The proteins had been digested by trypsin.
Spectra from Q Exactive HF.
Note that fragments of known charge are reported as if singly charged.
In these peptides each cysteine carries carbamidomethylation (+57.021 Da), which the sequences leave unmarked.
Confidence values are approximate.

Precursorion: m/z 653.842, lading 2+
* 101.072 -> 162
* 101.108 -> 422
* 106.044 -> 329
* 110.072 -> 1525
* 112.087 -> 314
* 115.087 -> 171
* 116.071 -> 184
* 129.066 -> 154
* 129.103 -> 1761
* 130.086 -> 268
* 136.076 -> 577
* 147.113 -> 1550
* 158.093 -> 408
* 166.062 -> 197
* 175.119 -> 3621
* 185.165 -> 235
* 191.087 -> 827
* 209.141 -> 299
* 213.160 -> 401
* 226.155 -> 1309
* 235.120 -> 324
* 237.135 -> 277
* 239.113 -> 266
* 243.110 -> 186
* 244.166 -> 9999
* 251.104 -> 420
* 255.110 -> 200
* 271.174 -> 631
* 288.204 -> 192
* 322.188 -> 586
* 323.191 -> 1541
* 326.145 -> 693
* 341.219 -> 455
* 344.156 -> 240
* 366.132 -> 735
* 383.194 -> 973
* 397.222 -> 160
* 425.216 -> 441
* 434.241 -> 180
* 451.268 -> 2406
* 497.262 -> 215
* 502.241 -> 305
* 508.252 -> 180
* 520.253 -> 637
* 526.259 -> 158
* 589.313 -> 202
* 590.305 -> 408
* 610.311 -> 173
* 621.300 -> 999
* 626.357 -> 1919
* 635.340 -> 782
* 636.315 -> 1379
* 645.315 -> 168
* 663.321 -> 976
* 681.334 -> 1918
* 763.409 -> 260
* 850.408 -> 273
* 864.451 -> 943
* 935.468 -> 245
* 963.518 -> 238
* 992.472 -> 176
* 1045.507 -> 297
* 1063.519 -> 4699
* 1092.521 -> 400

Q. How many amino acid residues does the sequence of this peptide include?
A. Peptide length = 14 residues.

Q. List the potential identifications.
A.
#1 AGGGTVTHPAVDPK	near certain

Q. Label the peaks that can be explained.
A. 244.17 y(2) | 1063.52 b(12) | 626.36 y(6) | 681.33 b(8) | 129.10 y(1)-H2O | 147.11 y(1) | 110.07 immonium H | 226.16 y(2)-H2O | 663.32 b(8)-H2O | 383.19 int PAVD | 864.45 y(8) | 326.15 b(5)-H2O | 425.22 b(10)++ | 101.11 immonium K | 158.09 a(3) | 235.12 int HP | 1045.51 b(12)-H2O | 130.09 y(1)-NH3 | 239.11 int TH | 763.41 y(7) | 344.16 b(5) | 963.52 y(9) | 243.11 b(4) | 101.07 a(2) | 526.26 b(7)-H2O | 129.07 b(2)

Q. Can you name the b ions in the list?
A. b2, b4, b5, b8, b10 and b12.

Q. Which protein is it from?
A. Large membrane protein (SRIMR7_30230, A0ABY3Z818), residues 378 to 391.